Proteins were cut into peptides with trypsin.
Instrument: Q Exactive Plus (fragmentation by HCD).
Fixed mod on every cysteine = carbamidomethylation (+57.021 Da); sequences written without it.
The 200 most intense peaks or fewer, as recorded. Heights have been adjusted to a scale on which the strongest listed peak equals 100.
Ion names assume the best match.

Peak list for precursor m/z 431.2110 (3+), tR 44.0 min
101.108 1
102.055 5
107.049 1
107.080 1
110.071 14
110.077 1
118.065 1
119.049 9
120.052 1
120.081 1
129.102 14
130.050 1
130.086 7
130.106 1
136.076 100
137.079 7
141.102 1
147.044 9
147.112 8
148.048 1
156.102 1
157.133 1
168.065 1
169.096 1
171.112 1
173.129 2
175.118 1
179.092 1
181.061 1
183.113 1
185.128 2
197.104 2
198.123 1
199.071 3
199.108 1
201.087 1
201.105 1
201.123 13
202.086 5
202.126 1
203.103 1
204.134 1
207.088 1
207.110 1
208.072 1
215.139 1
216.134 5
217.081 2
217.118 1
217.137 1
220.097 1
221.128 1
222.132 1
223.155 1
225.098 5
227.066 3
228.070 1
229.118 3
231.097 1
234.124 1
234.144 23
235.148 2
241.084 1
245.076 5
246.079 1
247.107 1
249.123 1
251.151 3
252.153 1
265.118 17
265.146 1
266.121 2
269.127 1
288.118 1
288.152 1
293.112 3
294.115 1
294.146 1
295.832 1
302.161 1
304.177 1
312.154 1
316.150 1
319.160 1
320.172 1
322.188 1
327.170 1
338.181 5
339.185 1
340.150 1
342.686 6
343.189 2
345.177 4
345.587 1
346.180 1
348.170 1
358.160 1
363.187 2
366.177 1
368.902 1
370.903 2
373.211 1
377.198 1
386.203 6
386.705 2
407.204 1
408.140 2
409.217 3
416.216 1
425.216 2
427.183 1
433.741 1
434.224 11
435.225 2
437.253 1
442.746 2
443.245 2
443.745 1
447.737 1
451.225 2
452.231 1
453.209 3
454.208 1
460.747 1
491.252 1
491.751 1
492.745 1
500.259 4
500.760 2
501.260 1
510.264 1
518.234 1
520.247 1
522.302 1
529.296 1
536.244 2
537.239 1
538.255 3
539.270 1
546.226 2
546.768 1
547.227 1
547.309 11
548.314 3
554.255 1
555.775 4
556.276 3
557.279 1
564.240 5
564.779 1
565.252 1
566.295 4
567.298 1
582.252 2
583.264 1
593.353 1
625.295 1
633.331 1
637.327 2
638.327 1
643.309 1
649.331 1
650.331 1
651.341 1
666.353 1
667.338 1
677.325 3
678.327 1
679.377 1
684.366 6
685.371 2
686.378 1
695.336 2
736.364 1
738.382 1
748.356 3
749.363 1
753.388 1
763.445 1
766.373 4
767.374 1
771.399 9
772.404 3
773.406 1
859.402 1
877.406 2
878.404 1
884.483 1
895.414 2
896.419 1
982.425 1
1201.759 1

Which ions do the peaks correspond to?
147.112: y1+ +K
234.144: y2+ +S
363.187: y3+ +E
434.224: y4+ +A
547.309: y5+ +L
684.366: y6+ +H
342.686: y6++
771.399: y7+ +S
386.203: y7++
884.483: y8+ +L
442.746: y8++
500.259: y9++ +D
564.779: y10++ +E
293.112: b2+ +YE
408.140: b3+ +D
129.102: y1-H2O+
130.086: y1-NH3+
216.134: y2-H2O+
217.118: y2-NH3+
345.177: y3-H2O+
416.216: y4-H2O+
529.296: y5-H2O+
666.353: y6-H2O+
667.338: y6-NH3+
753.388: y7-H2O+
377.198: y7-H2O++
433.741: y8-H2O++
491.252: y9-H2O++
555.775: y10-H2O++
265.118: a2+
157.133: int(LA-CO)
173.129: int(LS-CO)
183.113: int(LS-H2O)
185.128: int(LA)
197.104: int(SH-CO)
199.071: int(ES-H2O)
201.087: int(AE)
201.123: int(LS)
207.088: int(SH-H2O)
217.081: int(ES)
223.155: int(HL-CO)
225.098: int(SH)
227.066: int(ED-H2O)
229.118: int(DL)
245.076: int(ED)
251.151: int(HL)
288.118: int(AES)
316.150: int(DLS)
320.172: int(LSH-H2O)
322.188: int(HLA)
338.181: int(LSH)
340.150: int(EDL-H2O)
358.160: int(EDL)
409.217: int(SHLA)
453.209: int(DLSH)
101.108: imm. K
102.055: imm. E
110.071: imm. H
136.076: imm. Y
130.106: y1-H2O+ iso1
137.079: imm. Y iso1
202.126: int(LS) iso1
217.137: y2-H2O+ iso1
228.070: int(ED-H2O) iso1
235.148: y2+ iso1
246.079: int(ED) iso1
252.153: int(HL) iso1
266.121: a2+ iso1
294.115: b2+ iso1
339.185: int(LSH) iso1
343.189: y6++ iso1
346.180: y3-H2O+ iso1
386.705: y7++ iso1
435.225: y4+ iso1
443.245: y8++ iso1
443.745: y8++ iso2
454.208: int(DLSH) iso1
500.760: y9++ iso1
501.260: y9++ iso2
548.314: y5+ iso1
556.276: y10-H2O++ iso1
685.371: y6+ iso1
686.378: y6+ iso2
772.404: y7+ iso1
773.406: y7+ iso2

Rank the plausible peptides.
YEDLSHLAESK - near certain

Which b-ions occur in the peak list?
b2 and b3.